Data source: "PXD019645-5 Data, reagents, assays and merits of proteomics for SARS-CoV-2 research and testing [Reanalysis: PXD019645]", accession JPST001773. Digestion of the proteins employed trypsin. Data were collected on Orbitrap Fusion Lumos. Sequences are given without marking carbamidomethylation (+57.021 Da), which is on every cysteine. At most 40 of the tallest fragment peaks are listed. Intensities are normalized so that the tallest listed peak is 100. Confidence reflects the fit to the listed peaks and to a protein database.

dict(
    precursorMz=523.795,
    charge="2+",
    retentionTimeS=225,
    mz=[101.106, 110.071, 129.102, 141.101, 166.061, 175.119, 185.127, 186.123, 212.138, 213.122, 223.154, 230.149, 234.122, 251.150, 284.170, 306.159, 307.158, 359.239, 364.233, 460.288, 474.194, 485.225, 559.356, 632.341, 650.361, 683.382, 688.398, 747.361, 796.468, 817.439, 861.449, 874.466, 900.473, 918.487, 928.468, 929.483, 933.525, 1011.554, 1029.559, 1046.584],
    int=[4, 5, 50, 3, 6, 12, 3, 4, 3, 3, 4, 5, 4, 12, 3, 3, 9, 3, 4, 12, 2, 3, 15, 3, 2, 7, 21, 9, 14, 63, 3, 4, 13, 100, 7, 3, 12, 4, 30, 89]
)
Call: KTEEVTALR
Confidence in the match: firm
PTMs: none | Molecular formula: C44H79N13O16 | Monoisotopic mass: 1045.5768 Da | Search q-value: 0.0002 | Order taken from the database: A7-L8
Ion assignments:
y8 918.487
precursor 1046.584
y7 817.439
y6 688.398
y5 559.356
y8-H2O 900.473
y4 460.288
y1 175.119
b2 230.149
a1 101.106
b2-NH3 213.122
y3 359.239
int. AL 185.127
b2-H2O 212.138